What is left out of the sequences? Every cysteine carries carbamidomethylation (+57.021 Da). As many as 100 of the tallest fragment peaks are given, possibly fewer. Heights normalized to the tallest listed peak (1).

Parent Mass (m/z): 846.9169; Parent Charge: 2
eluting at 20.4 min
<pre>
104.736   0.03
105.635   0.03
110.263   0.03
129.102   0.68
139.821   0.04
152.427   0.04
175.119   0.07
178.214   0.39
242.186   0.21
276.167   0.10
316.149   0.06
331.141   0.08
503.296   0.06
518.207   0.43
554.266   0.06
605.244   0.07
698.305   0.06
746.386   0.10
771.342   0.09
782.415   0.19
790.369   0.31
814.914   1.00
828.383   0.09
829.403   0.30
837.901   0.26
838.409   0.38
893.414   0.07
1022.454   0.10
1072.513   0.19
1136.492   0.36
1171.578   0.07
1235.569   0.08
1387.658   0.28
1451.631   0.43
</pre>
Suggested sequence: LKSEVNEM[Oxidation]ENNLTR
Confidence in the match: 99%
Chemical formula: C68H117N21O27S
Monoisotopic mass: 1691.8148 Da
Bond coverage: 10 of 13
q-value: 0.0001
Explained peaks:
- y(1), 175.119
- y(2), 276.167
- y(4), 503.296
- y(6), 746.386
- y(7), 893.414
- y(8), 1022.454
- y(9), 1136.492
- y(10), 1235.569
- y(12), 1451.631
- y(13)^2, 790.369
- b(2), 242.186
- y(9)-64, 1072.513
- y(10)-64, 1171.578
- y(12)-64, 1387.658
- b(7)-18, 782.415
- precursor-64^2, 814.914
- precursor-18^2, 837.901
- precursor-17^2, 838.409
- int(SEV), 316.149

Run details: Conditions of this sample: run type: standard; material: synthetic tryptic peptide pool. Mass spectrometer Orbitrap Fusion ETD, fragmentation HCD. Material: synthetic peptides.